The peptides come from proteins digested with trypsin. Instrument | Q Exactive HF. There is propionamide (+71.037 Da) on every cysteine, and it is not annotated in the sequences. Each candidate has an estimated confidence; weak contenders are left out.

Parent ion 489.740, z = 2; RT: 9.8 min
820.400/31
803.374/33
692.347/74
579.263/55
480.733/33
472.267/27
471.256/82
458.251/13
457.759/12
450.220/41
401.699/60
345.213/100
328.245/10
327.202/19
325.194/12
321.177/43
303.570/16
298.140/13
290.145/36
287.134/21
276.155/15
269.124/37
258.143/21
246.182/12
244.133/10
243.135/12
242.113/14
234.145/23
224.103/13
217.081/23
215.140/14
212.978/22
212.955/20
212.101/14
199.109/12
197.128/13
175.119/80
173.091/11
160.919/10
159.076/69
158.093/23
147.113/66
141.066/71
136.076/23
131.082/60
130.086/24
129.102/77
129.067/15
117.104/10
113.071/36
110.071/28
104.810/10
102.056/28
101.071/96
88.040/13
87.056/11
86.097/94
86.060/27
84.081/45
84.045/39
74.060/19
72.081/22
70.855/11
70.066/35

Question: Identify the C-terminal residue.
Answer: Lysine (K).

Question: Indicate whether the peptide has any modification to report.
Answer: Modifications to report: none.

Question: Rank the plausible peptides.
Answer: GTQLEESSK
Certainty: very high

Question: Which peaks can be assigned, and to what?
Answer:
- Imm-Q, 101.07
- Imm-L/I, 86.10
- y1-18, 129.10
- y6, 692.35
- b2-18, 141.07
- b2, 159.08
- y1, 147.11
- a2, 131.08
- y7-18^2, 401.70
- y5, 579.26
- Imm-K-17, 84.08
- y3, 321.18
- y4, 450.22
- Imm-E-18, 84.05
- b3-18, 269.12
- precursor-18^2, 480.73
- y7-17, 803.37
- y7, 820.40
- Imm-E, 102.06
- y1-17, 130.09
- internal ES, 217.08
- y2, 234.15
- b3, 287.13
- Imm-T, 74.06
- internal LE-28, 215.14
- internal LE, 243.14

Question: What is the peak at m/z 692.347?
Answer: At m/z 692.347: y6, corresponding to the last 6 residues (LEESSK), charge 1+.

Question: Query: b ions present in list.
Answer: b2 and b3.

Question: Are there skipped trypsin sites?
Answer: Count: 0.

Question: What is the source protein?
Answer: Ras association (RalGDS/AF-6) and pleckstrin homology domains 1 (RAPH1, A0A3Q1M2Z8), residues 611 to 619.